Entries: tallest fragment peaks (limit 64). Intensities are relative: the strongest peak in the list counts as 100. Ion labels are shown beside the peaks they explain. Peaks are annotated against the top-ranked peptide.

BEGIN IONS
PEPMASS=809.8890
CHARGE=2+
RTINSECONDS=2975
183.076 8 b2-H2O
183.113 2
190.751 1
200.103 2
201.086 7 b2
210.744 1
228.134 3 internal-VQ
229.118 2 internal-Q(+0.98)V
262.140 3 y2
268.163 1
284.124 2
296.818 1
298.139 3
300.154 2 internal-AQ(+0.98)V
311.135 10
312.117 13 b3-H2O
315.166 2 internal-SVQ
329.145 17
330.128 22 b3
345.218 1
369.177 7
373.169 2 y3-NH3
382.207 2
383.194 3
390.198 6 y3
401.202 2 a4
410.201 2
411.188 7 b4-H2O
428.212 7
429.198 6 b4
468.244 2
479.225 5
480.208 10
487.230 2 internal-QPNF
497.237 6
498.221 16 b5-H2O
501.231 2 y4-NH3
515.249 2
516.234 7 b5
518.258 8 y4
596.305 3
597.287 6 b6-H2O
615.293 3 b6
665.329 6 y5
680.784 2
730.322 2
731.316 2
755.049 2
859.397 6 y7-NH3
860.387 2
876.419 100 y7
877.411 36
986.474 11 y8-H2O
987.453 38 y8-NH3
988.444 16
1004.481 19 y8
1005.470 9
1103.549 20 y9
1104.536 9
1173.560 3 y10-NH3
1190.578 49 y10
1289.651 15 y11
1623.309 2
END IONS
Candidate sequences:
  EAQ(+0.98)VSVQPNFQQDK - leaning, 70%
  EAQVSVQPNFQQDK at M+1 - doubtful, 25%
A deamidated peptide is hard to tell from a heavier isotope of the unmodified one.
Source protein: Prostaglandin-H2 D-isomerase (PTGDS, P41222) | Neutral mass: 1617.763 Da

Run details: In terms of species, the sample is from Homo sapiens. The study characterises the protein content of microvesicles isolated from pooled human cerebrospinal fluid. Microvesicles from two CSF pools were separated by gel electrophoresis, and gel bands were analysed by high-sensitivity LC-MS/MS. Conditions of this sample: material: cerebrospinal fluid microvesicles. How were the ions fragmented? By HCD.